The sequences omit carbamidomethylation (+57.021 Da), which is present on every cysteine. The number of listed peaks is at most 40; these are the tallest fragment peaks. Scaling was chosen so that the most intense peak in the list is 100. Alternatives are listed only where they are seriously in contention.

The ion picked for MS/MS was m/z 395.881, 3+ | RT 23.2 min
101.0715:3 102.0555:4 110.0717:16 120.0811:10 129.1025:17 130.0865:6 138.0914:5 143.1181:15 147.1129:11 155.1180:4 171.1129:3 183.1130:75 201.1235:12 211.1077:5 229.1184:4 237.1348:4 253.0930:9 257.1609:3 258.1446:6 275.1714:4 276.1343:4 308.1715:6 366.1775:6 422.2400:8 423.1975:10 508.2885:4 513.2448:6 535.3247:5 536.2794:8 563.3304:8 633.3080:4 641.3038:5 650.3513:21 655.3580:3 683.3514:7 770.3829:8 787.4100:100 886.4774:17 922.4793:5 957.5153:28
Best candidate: EVAVHDIFQK [99%]
PTMs: none; Intensity explained: 77%; Measured neutral mass: 1184.621 Da
Peaks accounted for:
147.11  y1
275.17  y2
138.09  y2++
422.24  y3
535.32  y4
650.35  y5
787.41  y6
886.48  y7
957.52  y8
229.12  b2
536.28  b5
129.10  y1-H2O
130.09  y1-NH3
257.16  y2-H2O
258.14  y2-NH3
770.38  y6-NH3
211.11  b2-H2O
102.06  a1
201.12  a2
508.29  a5
143.12  int(VA-CO)
171.11  int(VA)
237.13  int(VH)
253.09  int(HD)
276.13  int(FQ)
308.17  int(AVH)
366.18  int(HDI)
423.20  int(AVHD)
513.24  int(HDIF)
101.07  imm. Q
110.07  imm. H
120.08  imm. F

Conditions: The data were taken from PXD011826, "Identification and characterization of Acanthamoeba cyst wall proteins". The sample was prepared from Acanthamoeba castellanii str. Neff. The sample: strain: Neff; material: purified mature cyst walls. Proteolytic enzyme: trypsin.